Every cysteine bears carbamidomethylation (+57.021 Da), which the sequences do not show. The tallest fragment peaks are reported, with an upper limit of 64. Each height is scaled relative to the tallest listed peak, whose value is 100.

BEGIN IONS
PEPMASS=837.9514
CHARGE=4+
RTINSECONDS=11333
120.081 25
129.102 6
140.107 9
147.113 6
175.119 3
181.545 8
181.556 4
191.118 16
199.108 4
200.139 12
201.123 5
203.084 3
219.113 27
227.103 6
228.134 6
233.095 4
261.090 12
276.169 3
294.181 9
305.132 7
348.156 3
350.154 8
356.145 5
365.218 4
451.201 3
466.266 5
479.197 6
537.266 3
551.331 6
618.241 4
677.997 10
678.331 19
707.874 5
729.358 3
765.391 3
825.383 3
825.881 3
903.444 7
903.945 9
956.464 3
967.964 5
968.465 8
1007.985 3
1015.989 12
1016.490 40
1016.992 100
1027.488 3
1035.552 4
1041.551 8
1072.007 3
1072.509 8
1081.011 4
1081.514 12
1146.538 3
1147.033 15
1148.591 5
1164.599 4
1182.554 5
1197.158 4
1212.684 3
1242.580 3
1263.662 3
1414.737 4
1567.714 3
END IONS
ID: NLLESYHVPELIKDAHLLVESK[Propionyl]NLDFQK (35%) or another sequence or form (65%)
Neutral mass: 3347.776 Da
Annotation: 120.081 (Imm-F) | 129.102 (y1-H2O) | 147.113 (y1) | 200.139 (a2) | 228.134 (b2) | 537.266 (y4) | 1035.552 (y8) | 1164.599 (y9) | 1197.158 (y20++) | 1263.662 (y10)

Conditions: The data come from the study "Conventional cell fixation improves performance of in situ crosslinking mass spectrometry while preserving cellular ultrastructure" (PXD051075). Species in the dataset: Escherichia coli and Homo sapiens. The sample: strain: A549; material: cells; treatment: 4% formaldehyde fixation; dose: 1 mM labeling reagent; time: 30 min labeling; medium: Ham's F-12K with 10% FBS. Protease: trypsin. Measured on Orbitrap Eclipse (HCD).